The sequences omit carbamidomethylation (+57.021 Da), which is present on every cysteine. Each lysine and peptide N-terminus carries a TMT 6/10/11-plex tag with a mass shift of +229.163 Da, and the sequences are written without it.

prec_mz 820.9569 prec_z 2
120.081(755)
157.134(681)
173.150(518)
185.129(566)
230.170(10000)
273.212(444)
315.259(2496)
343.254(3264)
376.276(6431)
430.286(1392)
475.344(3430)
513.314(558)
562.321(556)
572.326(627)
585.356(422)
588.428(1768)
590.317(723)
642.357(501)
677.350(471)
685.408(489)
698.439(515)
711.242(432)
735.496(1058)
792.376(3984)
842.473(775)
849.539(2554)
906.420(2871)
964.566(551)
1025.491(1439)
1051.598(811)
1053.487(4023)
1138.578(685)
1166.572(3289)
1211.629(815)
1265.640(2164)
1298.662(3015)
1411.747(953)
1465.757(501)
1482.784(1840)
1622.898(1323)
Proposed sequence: ISCSDNFIVK - firm, 99%
Molecular formula: C67[13C]8H123N15[15N]2O21S
Bond coverage: 9 of 9
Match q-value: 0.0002
Neutral mass: 1639.899 Da
Peaks accounted for:
120.081(755) imm F
157.134(681) unknown
173.150(518) unknown
185.129(566) unknown
230.170(10000) intact tag
273.212(444) unknown
315.259(2496) a1
343.254(3264) b1
376.276(6431) y1
430.286(1392) b2
475.344(3430) y2
513.314(558) unknown
562.321(556) a3
572.326(627) unknown
585.356(422) unknown
588.428(1768) y3
590.317(723) b3
642.357(501) unknown
677.350(471) b4
685.408(489) unknown
698.439(515) unknown
711.242(432) unknown
735.496(1058) y4
792.376(3984) b5
842.473(775) unknown
849.539(2554) y5
906.420(2871) b6
964.566(551) y6
1025.491(1439) a7
1051.598(811) y7
1053.487(4023) b7
1138.578(685) a8
1166.572(3289) b8
1211.629(815) y8
1265.640(2164) b9
1298.662(3015) y9
1411.747(953) unknown
1465.757(501) unknown
1482.784(1840) unknown
1622.898(1323) unknown

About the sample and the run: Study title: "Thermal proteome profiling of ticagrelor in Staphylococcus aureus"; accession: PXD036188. Sample origin: Staphylococcus aureus. Recorded for this sample: tmt mix: ticagrelor doses and temperatures (2D thermal proteome profiling). Digestion protease: trypsin. The mass spectrometer used for acquisition was Q Exactive.